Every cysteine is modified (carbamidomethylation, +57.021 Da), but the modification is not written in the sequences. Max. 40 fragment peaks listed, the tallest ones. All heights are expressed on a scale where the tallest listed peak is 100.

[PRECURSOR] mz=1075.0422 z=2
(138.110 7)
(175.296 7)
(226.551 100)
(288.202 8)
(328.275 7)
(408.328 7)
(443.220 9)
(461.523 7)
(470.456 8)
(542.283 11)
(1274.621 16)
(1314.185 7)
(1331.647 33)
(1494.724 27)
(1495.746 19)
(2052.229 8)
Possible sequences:
1. VAEELIYGPANVTSGASSDLR | 90%
Molecular formula: C92H149N25O34
Mass error: -0.0 ppm
Matched intensity: 34%
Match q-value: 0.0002
Fragment assignments:
| m/z | ion |
|---|---|
| 288.202 | y2 |
| 542.283 | b5 |
| 1274.621 | y13 |
| 1331.647 | y14 |
| 1494.724 | y15 |

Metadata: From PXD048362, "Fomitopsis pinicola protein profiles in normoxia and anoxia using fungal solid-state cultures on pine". In terms of species, the sample is from Fomitopsis pinicola. Proteins run briefly into SDS-PAGE, excised as a single band, trypsin digested; peptides analysed by LC-MS/MS on an Orbitrap (Q-Exactive HF / Exploris 480). Digestion protease: trypsin. The data come from Orbitrap Exploris 480.